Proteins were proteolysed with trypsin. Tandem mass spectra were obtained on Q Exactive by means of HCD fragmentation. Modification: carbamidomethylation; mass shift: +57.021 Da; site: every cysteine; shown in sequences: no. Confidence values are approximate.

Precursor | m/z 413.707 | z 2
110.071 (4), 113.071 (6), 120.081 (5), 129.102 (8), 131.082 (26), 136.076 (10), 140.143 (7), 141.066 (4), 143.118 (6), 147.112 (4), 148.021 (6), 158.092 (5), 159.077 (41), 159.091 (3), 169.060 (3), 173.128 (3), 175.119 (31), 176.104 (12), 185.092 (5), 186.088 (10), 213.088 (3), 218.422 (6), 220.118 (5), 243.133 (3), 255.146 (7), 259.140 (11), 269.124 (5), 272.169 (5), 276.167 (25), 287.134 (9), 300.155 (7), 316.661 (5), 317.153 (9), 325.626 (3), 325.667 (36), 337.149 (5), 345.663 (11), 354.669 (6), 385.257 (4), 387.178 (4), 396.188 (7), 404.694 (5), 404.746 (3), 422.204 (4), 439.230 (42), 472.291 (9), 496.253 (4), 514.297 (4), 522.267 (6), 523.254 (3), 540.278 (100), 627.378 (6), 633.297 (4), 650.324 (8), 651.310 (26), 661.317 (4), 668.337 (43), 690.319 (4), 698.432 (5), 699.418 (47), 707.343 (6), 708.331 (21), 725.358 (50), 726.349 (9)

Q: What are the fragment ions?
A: 175.119 is y1 +R; 276.167 is y2 +T; 439.230 is y3 +Y; 540.278 is y4 +T; 668.337 is y5 +Q; 725.358 is y6 +G; 159.077 is b2 +TG; 287.134 is b3 +Q; 158.092 is y1-NH3; 422.204 is y3-NH3; 522.267 is y4-H2O; 523.254 is y4-NH3; 650.324 is y5-H2O; 651.310 is y5-NH3; 325.667 is y5-H2O^2; 707.343 is y6-H2O; 708.331 is y6-NH3; 354.669 is y6-NH3^2; 141.066 is b2-H2O; 269.124 is b3-H2O; 131.082 is a2; 259.140 is a3; 186.088 is int(GQ); 136.076 is imm(Y)

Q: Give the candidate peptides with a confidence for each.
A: TGQTYTR 0.99

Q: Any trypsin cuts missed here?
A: None were missed.

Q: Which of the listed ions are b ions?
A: b2 and b3.

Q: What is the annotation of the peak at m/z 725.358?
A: m/z: 725.358 | Ion: y6 | Description: the last 6 residues (GQTYTR), charge 1+

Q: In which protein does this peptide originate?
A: Adenylosuccinate lyase (ADSL, P30566), residues 239 to 245.